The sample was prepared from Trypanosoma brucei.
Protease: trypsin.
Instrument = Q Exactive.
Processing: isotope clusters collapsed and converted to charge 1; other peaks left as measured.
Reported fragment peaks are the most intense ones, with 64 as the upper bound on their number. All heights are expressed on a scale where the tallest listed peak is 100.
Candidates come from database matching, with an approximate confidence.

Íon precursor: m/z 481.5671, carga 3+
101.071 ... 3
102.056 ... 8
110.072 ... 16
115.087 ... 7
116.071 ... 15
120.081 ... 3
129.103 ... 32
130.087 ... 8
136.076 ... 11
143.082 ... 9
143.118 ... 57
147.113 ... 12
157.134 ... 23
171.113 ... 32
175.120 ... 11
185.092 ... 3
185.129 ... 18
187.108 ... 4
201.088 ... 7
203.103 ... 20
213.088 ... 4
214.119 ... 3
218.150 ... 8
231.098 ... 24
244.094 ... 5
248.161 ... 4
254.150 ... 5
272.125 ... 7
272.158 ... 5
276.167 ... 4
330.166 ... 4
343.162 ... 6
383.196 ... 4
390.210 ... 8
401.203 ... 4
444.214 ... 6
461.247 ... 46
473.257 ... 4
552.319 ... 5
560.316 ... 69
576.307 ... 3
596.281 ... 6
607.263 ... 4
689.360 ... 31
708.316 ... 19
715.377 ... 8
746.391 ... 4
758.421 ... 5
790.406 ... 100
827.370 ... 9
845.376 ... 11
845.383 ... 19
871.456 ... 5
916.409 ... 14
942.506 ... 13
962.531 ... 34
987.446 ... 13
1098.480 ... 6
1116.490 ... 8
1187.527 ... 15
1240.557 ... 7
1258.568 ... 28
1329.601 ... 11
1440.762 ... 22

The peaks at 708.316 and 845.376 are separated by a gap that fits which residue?
gap=137.060; residue=histidine (H); residue mass=137.059

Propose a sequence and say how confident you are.
LAAAEAAHTEESSR - 99%

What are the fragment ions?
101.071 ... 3 [n/a]
102.056 ... 8 [immonium E]
110.072 ... 16 [immonium H]
115.087 ... 7 [n/a]
116.071 ... 15 [n/a]
120.081 ... 3 [n/a]
129.103 ... 32 [n/a]
130.087 ... 8 [n/a]
136.076 ... 11 [n/a]
143.082 ... 9 [n/a]
143.118 ... 57 [n/a]
147.113 ... 12 [n/a]
157.134 ... 23 [a2]
171.113 ... 32 [n/a]
175.120 ... 11 [y1]
185.092 ... 3 [n/a]
185.129 ... 18 [b2]
187.108 ... 4 [n/a]
201.088 ... 7 [n/a]
203.103 ... 20 [n/a]
213.088 ... 4 [n/a]
214.119 ... 3 [int AAA]
218.150 ... 8 [n/a]
231.098 ... 24 [n/a]
244.094 ... 5 [n/a]
248.161 ... 4 [n/a]
254.150 ... 5 [n/a]
272.125 ... 7 [int AAE]
272.158 ... 5 [n/a]
276.167 ... 4 [n/a]
330.166 ... 4 [n/a]
343.162 ... 6 [int AAAE]
383.196 ... 4 [n/a]
390.210 ... 8 [n/a]
401.203 ... 4 [n/a]
444.214 ... 6 [n/a]
461.247 ... 46 [n/a]
473.257 ... 4 [n/a]
552.319 ... 5 [n/a]
560.316 ... 69 [n/a]
576.307 ... 3 [n/a]
596.281 ... 6 [n/a]
607.263 ... 4 [y5]
689.360 ... 31 [n/a]
708.316 ... 19 [y6]
715.377 ... 8 [n/a]
746.391 ... 4 [n/a]
758.421 ... 5 [n/a]
790.406 ... 100 [n/a]
827.370 ... 9 [y7-H2O]
845.376 ... 11 [y7]
845.383 ... 19 [n/a]
871.456 ... 5 [n/a]
916.409 ... 14 [y8]
942.506 ... 13 [n/a]
962.531 ... 34 [n/a]
987.446 ... 13 [y9]
1098.480 ... 6 [y10-H2O]
1116.490 ... 8 [y10]
1187.527 ... 15 [y11]
1240.557 ... 7 [y12-H2O]
1258.568 ... 28 [y12]
1329.601 ... 11 [y13]
1440.762 ... 22 [n/a]

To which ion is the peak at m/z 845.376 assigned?
The ion at m/z 845.376 is y7, corresponding to the last 7 residues (HTEESSR), charge 1+.

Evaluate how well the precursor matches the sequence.
We calculate m/z 481.5672, so the error is -0.2 ppm.